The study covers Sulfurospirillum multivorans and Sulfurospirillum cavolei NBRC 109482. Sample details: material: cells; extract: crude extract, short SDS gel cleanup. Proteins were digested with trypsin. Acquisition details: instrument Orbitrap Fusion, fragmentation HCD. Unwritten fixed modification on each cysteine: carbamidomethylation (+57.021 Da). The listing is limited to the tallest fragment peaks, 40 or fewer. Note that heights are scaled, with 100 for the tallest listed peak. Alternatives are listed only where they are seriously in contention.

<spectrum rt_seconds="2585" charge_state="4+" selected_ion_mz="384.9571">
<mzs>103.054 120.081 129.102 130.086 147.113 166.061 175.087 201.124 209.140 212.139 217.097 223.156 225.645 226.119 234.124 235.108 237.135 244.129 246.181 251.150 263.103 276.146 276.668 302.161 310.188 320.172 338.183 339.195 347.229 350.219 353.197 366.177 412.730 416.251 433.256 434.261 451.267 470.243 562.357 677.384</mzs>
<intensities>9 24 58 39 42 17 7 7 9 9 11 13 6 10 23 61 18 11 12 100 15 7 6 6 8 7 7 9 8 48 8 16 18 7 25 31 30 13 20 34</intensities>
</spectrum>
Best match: LHVTFDFDKSTVK
Confidence in the match: 99%
Alternatives: none close
Modifications: none; Chemical formula: C71H109N17O21; Precursor mass error: +0.6 ppm; Intensity explained: 82%; Bonds covered: 11 of 12; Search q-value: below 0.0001; Source protein: Outer membrane peptidoglycan-binding protein (SMUL_2633, A0AA86ANZ5); Location: 230-242
Matched peaks: b2 at 251.150 | int FD-CO at 235.108 | y1-H2O at 129.102 | b3 at 350.219 | y1 at 147.113 | y1-NH3 at 130.086 | y6 at 677.384 | y4 at 434.261 | b4 at 451.267 | b4-H2O at 433.256 | imm. F at 120.081 | y5 at 562.357 | int HV at 237.135 | y7^2 at 412.730 | int FD at 263.103 | y8^2 at 470.243 | a2 at 223.156 | y2 at 246.181 | int DK at 244.129 | y6^2 at 339.195 | int HV-CO at 209.140 | y3 at 347.229 | int HVT at 338.183 | y4-H2O at 416.251 | int HVT-H2O at 320.172 | int VT at 201.124